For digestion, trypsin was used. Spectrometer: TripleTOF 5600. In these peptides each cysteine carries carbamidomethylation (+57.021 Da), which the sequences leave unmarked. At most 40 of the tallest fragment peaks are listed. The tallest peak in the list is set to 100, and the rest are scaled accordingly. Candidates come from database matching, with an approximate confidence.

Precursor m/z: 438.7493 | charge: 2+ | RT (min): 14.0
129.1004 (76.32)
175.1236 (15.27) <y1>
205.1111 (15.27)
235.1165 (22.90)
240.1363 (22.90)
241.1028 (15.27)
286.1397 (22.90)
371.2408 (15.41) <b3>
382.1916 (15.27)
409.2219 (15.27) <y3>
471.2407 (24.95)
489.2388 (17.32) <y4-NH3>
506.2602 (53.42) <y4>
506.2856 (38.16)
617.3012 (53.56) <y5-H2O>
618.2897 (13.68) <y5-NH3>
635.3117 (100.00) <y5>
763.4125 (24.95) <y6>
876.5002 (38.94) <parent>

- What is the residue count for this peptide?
  7 residues in total.

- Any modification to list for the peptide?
  None.

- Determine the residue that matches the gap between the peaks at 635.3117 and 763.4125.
  The residue mass of lysine (K) is 128.0950, which matches the gap of 128.1008.

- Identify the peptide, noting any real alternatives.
  IKEPFSR, almost certain

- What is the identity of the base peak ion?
  The ion at m/z 635.3117 is y5, corresponding to the last 5 residues (EPFSR), charge 1+.

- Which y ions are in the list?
  y1, y3, y4, y5 and y6.

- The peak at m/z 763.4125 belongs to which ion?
  The peak at m/z 763.4125 belongs to y6, i.e. the last 6 residues (KEPFSR), charge 1+.

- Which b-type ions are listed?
  b3.